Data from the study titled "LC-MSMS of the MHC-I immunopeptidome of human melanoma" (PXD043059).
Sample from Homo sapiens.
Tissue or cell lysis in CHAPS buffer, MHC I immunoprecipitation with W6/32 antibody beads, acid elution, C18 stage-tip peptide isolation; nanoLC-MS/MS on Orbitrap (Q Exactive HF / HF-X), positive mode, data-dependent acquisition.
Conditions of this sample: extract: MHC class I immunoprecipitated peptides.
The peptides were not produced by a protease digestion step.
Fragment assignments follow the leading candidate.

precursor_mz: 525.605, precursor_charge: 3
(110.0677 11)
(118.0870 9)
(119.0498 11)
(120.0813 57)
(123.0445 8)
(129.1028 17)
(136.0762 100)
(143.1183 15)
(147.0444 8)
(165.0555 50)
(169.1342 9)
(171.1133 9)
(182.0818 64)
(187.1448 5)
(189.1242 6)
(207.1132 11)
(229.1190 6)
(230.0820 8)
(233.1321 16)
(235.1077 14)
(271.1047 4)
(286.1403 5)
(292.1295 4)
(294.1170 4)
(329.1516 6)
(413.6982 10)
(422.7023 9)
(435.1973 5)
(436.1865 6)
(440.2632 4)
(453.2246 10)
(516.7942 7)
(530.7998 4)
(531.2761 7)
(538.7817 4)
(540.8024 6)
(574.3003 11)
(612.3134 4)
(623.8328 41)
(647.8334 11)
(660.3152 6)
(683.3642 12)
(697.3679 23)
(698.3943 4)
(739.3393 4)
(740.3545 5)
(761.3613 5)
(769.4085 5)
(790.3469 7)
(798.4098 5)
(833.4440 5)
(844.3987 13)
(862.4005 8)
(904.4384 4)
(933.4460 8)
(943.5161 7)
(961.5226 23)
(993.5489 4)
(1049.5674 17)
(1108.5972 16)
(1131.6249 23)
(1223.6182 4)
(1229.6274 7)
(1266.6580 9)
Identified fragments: imm. F at 120.08 | imm. Y at 136.08 | a2+ at 143.12 | b2+ at 171.11 | y1+ at 182.08 | internal AY-CO at 207.11 | internal AY at 235.11 | b3+ at 286.14 | y2+ at 329.15 | b8-H2O++ at 440.26 | b9++ at 530.80 | b11++ at 623.83 | b12++ at 697.37 | b6+ at 698.39 | b10+ at 1131.62 | b11-NH3+ at 1229.63
Best match: VADQRKKAYADFY - almost certain, 99%
Modifications: none
Theoretical neutral mass: 1573.7889 Da
Intensity explained: 47%
Bond coverage: 7 of 12
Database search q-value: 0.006
Protein: Cytochrome c oxidase subunit 6C (COX6C, P09669)
Residues: 41-53
Species: Homo sapiens
Observed mass: 1573.793 Da
Order not shown by the fragments: V1-A2, Q4-K6, K7-Y9